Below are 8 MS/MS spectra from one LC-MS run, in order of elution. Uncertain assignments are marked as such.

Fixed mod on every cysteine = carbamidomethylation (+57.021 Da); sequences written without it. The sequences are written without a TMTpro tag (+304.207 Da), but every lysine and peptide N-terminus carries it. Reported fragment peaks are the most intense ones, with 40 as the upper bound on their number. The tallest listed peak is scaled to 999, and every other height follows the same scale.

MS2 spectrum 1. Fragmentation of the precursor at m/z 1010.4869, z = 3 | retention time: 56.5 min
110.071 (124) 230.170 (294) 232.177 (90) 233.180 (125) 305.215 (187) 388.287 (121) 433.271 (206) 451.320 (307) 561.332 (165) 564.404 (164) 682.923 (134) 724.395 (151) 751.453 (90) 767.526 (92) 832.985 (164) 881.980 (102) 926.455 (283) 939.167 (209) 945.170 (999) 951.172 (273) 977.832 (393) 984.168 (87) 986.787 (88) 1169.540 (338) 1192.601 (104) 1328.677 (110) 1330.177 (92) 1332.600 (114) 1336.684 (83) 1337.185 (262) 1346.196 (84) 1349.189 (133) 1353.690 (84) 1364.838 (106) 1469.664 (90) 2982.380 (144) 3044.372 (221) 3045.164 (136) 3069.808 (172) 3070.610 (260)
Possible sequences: {"QQYSDQDYHS(ph)S(ph)TEKLK": 0.45, "QQYSDQDYHSS(ph)T(ph)EKLK": 0.30, "QQYSDQDYHS(ph)ST(ph)EKLK": 0.20}
The site of the modification is ambiguous.
From protein: Tight junction protein 2 (Tjp2, Q9Z0U1)
Fragment annotation (best match):
immonium H 110.071
cleaved tag 305.215
b1 433.271
y1 451.320
b2 561.332
y2 564.404
b3 724.395
y9-H3PO4^2 881.980
b5 926.455
precursor-H3PO4^3 977.832
b7 1169.540
b8 1332.600
b9 1469.664

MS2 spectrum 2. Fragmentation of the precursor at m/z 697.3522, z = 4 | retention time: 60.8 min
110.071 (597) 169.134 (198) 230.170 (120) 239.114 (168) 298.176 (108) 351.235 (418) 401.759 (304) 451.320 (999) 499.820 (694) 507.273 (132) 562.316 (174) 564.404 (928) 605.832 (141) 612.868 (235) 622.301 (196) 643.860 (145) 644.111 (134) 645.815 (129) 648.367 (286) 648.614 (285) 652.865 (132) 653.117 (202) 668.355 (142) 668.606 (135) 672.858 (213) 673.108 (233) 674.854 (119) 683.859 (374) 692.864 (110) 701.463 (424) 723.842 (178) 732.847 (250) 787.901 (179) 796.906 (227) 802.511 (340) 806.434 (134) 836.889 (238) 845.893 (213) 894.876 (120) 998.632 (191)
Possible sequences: {"SDDS(ph)KSSS(ph)PEPVTHLK": 0.55, "SDDSKS(ph)SS(ph)PEPVTHLK": 0.15, "SDDS(ph)KS(ph)SSPEPVTHLK": 0.10, "SDDS(ph)KSS(ph)SPEPVTHLK": 0.10}
The site of the modification is ambiguous.
From protein: Rho GTPase-activating protein 1 (Arhgap1, Q5FWK3)
Fragment annotation (best match):
immonium H 110.071
int(TH) 239.114
int(PVT) 298.176
y3^2 351.235
y4^2 401.759
y1 451.320
y6^2 499.820
b2 507.273
b5-H3PO4^2 562.316
y2 564.404
b6-H3PO4^2 605.832
y8^2 612.868
b3 622.301
b6-H2O^2 645.815
precursor-H3PO4^4 672.858
precursor-H3PO4^4+i 673.108
y3 701.463
b8-H3PO4^2 732.847
y4 802.511
b10-H3PO4^2 845.893
b10^2 894.876
y6 998.632

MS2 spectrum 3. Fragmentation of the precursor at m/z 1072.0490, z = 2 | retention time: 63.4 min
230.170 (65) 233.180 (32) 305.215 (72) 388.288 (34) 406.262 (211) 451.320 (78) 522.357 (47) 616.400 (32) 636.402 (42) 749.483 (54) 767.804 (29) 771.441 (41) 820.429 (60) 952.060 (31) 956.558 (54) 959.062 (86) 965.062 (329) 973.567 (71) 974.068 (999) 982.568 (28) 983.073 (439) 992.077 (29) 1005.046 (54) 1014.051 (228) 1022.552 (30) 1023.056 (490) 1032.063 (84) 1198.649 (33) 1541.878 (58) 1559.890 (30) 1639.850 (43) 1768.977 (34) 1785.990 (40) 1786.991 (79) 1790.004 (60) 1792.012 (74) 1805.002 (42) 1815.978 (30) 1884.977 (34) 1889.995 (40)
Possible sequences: {"TPLS(ph)NSRSS(ph)LNAK": 0.25, "TPLS(ph)NSRS(ph)SLNAK": 0.20, "TPLS(ph)NS(ph)RSSLNAK": 0.15, "TPLSNSRS(ph)S(ph)LNAK": 0.15, "none of these": 0.25}
The site of the modification is ambiguous.
Fragment annotation (best match):
cleaved tag 305.215
b1 406.262
y1 451.320
y2 522.357
b3 616.400
y3 636.402
y4 749.483
y12-H3PO4^2 820.429
precursor-H3PO4^2 1023.056
y12-H3PO4 1639.850

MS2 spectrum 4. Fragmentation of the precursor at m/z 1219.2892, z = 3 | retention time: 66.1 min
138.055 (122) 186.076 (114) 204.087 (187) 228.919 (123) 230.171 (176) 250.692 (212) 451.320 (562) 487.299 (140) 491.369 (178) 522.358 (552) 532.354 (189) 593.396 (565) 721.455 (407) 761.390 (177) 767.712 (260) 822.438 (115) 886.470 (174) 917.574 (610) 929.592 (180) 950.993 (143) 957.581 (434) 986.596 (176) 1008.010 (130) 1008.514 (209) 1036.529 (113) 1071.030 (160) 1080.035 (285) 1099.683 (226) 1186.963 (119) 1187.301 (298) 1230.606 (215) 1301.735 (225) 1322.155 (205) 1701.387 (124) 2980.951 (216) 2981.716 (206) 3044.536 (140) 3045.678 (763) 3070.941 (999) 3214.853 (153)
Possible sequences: {"ARPSQLPEQSSSAQQNGSVSDIS(ph)PVQAAK": 0.90}
Explained intensity: 43%
From protein: Kinesin-like protein KIF2A (Kif2a, P28740)
Fragment annotation:
y1 451.320
y2 522.358
b2 532.354
y3 593.396
y4 721.455
b13^2 822.438
b14^2 886.470
y6 917.574
a6 929.592
b6 957.581
y7-H3PO4 986.596
b18-NH3^2 1071.030
y8-H3PO4 1099.683
y10-H3PO4 1301.735

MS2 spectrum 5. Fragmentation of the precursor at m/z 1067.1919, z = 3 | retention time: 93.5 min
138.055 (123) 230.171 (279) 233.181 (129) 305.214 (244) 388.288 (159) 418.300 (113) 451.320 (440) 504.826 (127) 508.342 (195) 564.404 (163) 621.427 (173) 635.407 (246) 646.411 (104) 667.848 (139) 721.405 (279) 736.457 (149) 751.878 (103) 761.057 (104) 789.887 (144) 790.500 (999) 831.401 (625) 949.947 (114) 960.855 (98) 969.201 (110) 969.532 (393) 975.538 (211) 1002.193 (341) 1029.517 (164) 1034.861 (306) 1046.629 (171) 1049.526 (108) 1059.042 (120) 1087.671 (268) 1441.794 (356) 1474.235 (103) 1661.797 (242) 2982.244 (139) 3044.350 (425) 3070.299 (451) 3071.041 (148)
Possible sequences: {"LLNSTNRDDEDT(ph)PPNSPNVDLGK": 0.40, "LLNS(ph)TNRDDEDTPPNSPNVDLGK": 0.35, "LLNST(ph)NRDDEDTPPNSPNVDLGK": 0.10, "none of these": 0.15}
The site of the modification is ambiguous.
From protein: FYVE, RhoGEF and PH domain-containing protein 1 (Fgd1, P52734)
Fragment annotation (best match):
cleaved tag 305.214
b1 418.300
y1 451.320
y2 508.342
y3 621.427
y11^2 721.405
y4 736.457
y11 1441.794

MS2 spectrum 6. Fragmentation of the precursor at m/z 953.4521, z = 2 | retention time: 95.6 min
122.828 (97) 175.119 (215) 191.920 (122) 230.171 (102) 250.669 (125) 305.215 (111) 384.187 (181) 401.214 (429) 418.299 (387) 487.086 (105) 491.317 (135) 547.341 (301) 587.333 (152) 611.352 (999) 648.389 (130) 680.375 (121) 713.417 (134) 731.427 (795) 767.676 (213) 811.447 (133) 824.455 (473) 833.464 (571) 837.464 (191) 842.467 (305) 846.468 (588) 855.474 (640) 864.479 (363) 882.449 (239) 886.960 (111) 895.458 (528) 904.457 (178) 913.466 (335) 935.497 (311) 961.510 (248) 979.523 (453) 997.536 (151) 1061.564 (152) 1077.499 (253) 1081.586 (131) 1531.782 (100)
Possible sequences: {"LETT(ph)PTTS(ph)PLPER": 0.95}
Explained intensity: 40%
From protein: Leucine-rich repeat-containing protein 7 (Lrrc7, Q80TE7)
Fragment annotation:
y1 175.119
cleaved tag 305.215
y3-NH3 384.187
y3 401.214
b1 418.299
b2 547.341
y5 611.352
b3 648.389
y6-H3PO4 680.375
b4-H3PO4 731.427
precursor-H3PO4^2 904.457
y9-H3PO4 979.523
y9 1077.499

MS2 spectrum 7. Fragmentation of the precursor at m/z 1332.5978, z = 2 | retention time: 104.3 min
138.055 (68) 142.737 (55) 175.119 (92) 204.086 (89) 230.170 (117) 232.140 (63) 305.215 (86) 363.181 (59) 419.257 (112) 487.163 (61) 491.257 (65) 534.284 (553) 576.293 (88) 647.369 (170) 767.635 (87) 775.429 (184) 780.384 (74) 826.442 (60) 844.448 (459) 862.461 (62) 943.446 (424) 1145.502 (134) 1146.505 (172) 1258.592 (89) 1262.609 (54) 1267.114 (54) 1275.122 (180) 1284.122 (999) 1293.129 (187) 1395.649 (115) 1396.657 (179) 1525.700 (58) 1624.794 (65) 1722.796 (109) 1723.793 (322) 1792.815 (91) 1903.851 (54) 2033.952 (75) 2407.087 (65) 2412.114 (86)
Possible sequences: {"NDLQS(ph)PTEHISDYGFGGVMGR": 0.75, "NDLQSPT(ph)EHISDYGFGGVMGR": 0.15}
The site of the modification is ambiguous.
From protein: SLIT-ROBO Rho GTPase-activating protein 3 (Srgap3, Q812A2)
Fragment annotation (best match):
y1 175.119
y2 232.140
cleaved tag 305.215
y3 363.181
b1 419.257
b2 534.284
y6 576.293
b3 647.369
b4 775.429
y8 780.384
b5-H3PO4 844.448
y9 943.446
y11 1145.502
y11+i 1146.505
y12 1258.592
y13 1395.649
y13+i 1396.657
y16 1722.796

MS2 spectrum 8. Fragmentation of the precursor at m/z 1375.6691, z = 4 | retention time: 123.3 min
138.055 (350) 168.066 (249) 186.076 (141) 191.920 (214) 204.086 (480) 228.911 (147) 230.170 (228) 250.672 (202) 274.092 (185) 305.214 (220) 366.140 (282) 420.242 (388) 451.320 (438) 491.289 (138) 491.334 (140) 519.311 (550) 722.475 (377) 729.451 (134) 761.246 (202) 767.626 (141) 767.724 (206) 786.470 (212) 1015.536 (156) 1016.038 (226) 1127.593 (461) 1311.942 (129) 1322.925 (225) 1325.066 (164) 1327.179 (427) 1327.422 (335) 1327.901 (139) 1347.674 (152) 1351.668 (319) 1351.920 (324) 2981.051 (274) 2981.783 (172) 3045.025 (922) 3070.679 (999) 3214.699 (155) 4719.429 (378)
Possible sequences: {"DVPLGPEDPKEEDGSFDYS(ph)DEDNKPLQGSQTS(ph)LDGTIK": 0.10, "DVPLGPEDPKEEDGSFDYSDEDNKPLQGS(ph)QTS(ph)LDGTIK": 0.10, "DVPLGPEDPKEEDGS(ph)FDYSDEDNKPLQGSQTS(ph)LDGTIK": 0.05, "none of these": 0.75}
The site of the modification is ambiguous.
Fragment annotation (best match):
cleaved tag 305.214
b1 420.242
y1 451.320
b2 519.311
y4 722.475
b4 729.451
b5 786.470
b13^2 1015.536
b13^2+i 1016.038
b8 1127.593

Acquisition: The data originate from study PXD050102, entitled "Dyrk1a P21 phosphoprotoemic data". The biological source of the sample is Mus musculus. The sample: material: whole brain; time: postnatal day 21; extract: phosphopeptide immunoaffinity enrichment. Digestion protease: trypsin. Fragmentation by HCD; spectra measured on Orbitrap Fusion.